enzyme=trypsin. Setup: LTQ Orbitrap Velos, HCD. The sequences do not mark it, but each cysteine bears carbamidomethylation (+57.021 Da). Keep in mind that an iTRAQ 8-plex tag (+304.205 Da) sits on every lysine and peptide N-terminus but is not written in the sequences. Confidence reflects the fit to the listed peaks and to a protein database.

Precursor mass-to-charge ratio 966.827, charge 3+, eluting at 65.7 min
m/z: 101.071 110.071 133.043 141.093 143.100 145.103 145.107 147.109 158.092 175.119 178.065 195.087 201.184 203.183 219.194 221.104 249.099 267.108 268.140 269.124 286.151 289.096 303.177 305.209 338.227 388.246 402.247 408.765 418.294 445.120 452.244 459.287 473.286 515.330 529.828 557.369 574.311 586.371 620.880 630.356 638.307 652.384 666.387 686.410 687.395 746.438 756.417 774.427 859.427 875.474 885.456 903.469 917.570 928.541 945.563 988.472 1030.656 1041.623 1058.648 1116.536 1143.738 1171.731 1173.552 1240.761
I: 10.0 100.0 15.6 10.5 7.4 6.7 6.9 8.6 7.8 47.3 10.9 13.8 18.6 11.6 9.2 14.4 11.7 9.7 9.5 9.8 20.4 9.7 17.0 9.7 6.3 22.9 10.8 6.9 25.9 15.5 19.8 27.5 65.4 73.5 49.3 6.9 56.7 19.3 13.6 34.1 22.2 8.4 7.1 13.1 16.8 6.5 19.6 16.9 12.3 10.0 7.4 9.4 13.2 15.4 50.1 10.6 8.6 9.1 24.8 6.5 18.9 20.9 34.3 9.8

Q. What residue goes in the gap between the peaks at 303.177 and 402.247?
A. Spacing 99.070 -> valine (V), residue mass 99.068.

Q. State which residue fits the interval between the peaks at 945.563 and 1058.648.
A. Observed difference: 113.085. Matching residue: leucine or isoleucine (L/I). Residue mass: 113.084.

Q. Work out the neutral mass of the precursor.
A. 2897.459 Da. Working: subtract the proton mass 1.00728 from the m/z, then multiply by 3.

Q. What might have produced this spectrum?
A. {"LREIELLCQEHGQENDDLVQR": "99%"}

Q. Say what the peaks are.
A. 110.071: immonium H, 515.330: y4, 473.286: b5++, 945.563: b5, 529.828: b6++, 175.119: y1, 1173.552: y10, 630.356: y5, 418.294: b1, 1058.648: b6, 1171.731: b7, 286.151: y2-NH3, 586.371: b7++, 1143.738: a7, 303.177: y2, 133.043: immonium C(cam), 928.541: b5-NH3, 195.087: int(HG), 917.570: a5, 686.410: b3-NH3, 859.427: y7, 249.099: int(EH-H2O), 402.247: y3, 988.472: y8, 101.071: immonium Q, 267.108: int(EH), 305.209: tag ion, 289.096: int(CQ), 1041.623: b6-NH3, 1030.656: a6, 158.092: y1-NH3, 666.387: b8++, 557.369: b2-NH3, 408.765: b4++, 1116.536: y9

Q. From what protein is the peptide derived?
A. Microtubule-associated protein RP/EB family member 2 (Mapre2, Q3B8Q0, Rattus norvegicus), residues 271 to 291 (other genes whose proteins hold it: 1).

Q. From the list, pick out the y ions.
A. y1, y2, y3, y4, y5, y7, y8, y9 and y10.

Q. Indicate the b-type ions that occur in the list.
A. b1, b4, b5, b6, b7 and b8.

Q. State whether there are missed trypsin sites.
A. 1: after R2.